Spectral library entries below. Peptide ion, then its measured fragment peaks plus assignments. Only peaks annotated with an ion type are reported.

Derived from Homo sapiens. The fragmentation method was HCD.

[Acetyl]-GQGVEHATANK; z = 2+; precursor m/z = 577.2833
110.07,2843 imm H
129.10,9999 y1-H2O
130.09,3025 y1-NH3
147.11,7127 y1
228.10,3342 b2
244.13,1165 y2-NH3
261.16,2096 y2
267.11,1103 b3-H2O
268.09,1468 b3-NH3
285.12,5818 b3
332.19,1163 y3
384.19,1498 b4
433.24,2226 y4
504.28,2109 y5
641.33,2638 y6
770.38,3071 y7
926.47,2622 y9
ID confidence: firm, 99%

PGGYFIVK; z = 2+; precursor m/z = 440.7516
120.08,904 imm F
127.09,942 a2
129.10,2502 y1-H2O
130.09,2824 y1-NH3
136.08,1059 imm Y
147.11,4047 y1
155.08,1546 b2
212.10,1273 b3
228.17,569 y2-H2O
246.18,3017 y2
261.16,350 int. FI
278.11,1417 int. GGY
311.14,503 int. YF
347.17,2228 a4
359.27,1115 y3
368.16,1266 int. GYF
375.17,2649 b4
425.18,2558 int. GGYF
481.24,573 int. GYFI
494.24,3139 a5
506.33,774 y4
522.24,6552 b5
607.33,1944 a6
635.32,2881 b6
726.42,2197 y6
734.39,405 b7
783.44,9999 y7
ID confidence: firm, 99%

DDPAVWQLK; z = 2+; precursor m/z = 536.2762
84.04,842 imm Q-NH3
84.08,702 imm K-NH3
86.10,3374 imm L/I
88.04,1131 a1
101.07,767 imm Q
129.10,1238 y1-H2O
130.09,774 y1-NH3
141.10,3359 int. PA-CO
147.11,1376 y1
159.09,732 imm W
169.10,4282 int. PA
203.07,2198 a2
231.06,1178 b2
260.20,912 y2
268.17,1539 int. PAV
286.15,329 int. VW
310.10,321 b3-H2O
315.14,1219 int. WQ
328.11,738 b3
370.25,361 y3-H2O
371.23,586 y3-NH3
388.25,1143 y3
399.15,1046 b4
414.21,672 int. VWQ
421.25,9999 y7²⁺
574.33,4211 y4
582.30,648 int. PAVWQ
673.40,4370 y5
695.39,600 int. PAVWQL
744.44,4946 y6
841.49,2788 y7
ID confidence: firm, 99%